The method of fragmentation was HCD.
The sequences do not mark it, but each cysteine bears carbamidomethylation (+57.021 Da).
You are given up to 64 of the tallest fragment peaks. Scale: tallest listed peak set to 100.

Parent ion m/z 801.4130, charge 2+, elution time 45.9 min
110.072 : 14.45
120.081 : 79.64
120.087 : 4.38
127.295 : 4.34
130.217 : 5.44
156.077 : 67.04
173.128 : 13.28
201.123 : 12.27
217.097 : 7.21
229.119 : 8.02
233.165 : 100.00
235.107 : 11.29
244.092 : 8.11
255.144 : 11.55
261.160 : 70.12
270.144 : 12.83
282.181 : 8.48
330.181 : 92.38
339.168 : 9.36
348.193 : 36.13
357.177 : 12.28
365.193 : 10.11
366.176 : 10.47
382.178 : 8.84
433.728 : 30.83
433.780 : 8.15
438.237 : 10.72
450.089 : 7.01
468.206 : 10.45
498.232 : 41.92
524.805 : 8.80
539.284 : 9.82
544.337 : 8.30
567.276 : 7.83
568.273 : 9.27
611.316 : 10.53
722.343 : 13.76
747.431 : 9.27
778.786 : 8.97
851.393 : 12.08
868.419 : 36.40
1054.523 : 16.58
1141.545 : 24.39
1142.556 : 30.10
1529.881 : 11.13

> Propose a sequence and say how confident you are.
  LFSLSSVEQLDQVH [99%]

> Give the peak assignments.
- 233.165: a2
- 330.181: b3-H2O
- 120.081: immonium F
- 261.160: b2
- 156.077: y1
- 498.232: y4
- 868.419: y7
- 348.193: b3
- 1142.556: y10 isotope
- 1141.545: y10
- 1054.523: y9
- 110.072: immonium H
- 722.343: y6-NH3
- 173.128: internal SL-CO
- 357.177: internal VEQ
- 201.123: internal SL
- 851.393: y7-NH3
- 255.144: y2
- 235.107: internal FS
- 611.316: y5
- 366.176: y3-NH3
- 365.193: y3-H2O
- 339.168: internal VEQ-H2O
- 244.092: internal DQ
- 229.119: internal VE
- 217.097: internal FS-H2O